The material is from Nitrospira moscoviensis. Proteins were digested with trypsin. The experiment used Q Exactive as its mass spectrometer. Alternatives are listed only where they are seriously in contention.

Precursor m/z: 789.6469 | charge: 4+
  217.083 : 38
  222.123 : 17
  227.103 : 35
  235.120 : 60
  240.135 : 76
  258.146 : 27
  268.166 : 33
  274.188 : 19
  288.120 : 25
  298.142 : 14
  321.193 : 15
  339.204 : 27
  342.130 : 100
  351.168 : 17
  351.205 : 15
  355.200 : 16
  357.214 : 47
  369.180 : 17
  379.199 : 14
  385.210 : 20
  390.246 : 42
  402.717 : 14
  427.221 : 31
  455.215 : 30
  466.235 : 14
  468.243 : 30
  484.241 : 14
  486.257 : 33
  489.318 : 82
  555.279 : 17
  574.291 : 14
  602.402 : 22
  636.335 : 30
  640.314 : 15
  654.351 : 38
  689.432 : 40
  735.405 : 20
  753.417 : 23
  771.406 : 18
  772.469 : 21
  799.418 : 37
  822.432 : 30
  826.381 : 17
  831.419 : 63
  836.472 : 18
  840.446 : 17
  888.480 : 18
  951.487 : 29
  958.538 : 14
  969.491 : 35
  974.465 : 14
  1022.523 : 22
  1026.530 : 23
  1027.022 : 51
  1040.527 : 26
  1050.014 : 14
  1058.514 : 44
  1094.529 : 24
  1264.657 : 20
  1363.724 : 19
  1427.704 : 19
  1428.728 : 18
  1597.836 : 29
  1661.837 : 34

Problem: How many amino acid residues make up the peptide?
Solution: Number of residues: 28.

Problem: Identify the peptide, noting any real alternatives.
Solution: EKVEPAVSEAPEDIPHYELADM[+15.9949]SIVSKR
Match confidence: secure

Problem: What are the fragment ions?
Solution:
217.08  int SE
227.10  int EP
235.12  b4-NH3 2+
240.14  b2-H2O
258.15  b2
268.17  int PAV
288.12  int SEA
298.14  int EPA
339.20  b3-H2O
342.13  int PED
355.20  int PAVS
357.21  b3
390.25  y3
455.22  int PEDI
468.24  b4-H2O
484.24  int PAVSE
486.26  b4
489.32  y4
555.28  int PAVSEA
602.40  y5
636.34  b6-H2O
640.31  int PHYEL
654.35  b6
689.43  y6
735.41  b7-H2O
753.42  b7
772.47  y7-CH4SO
799.42  y14-CH4SO 2+
822.43  b8-H2O
831.42  y14 2+
836.47  y7
840.45  b8
951.49  y8
958.54  y9-CH4SO
969.49  b9
1022.52  y9
1026.53  y18-CH4SO 2+
1040.53  b10
1050.01  y18-NH3 2+
1058.51  y18 2+
1094.53  b20-NH3 2+
1264.66  y11
1363.72  y12-CH4SO
1427.70  y12
1597.84  y14-CH4SO
1661.84  y14

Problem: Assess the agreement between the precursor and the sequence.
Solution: Error +2.9 ppm vs. calculated m/z 789.6446.

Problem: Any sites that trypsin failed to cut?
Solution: Yes; the enzyme missed 2, after K2 and K27.

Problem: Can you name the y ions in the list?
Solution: y3, y4, y5, y6, y7, y8, y9, y11, y12, y14 and y18.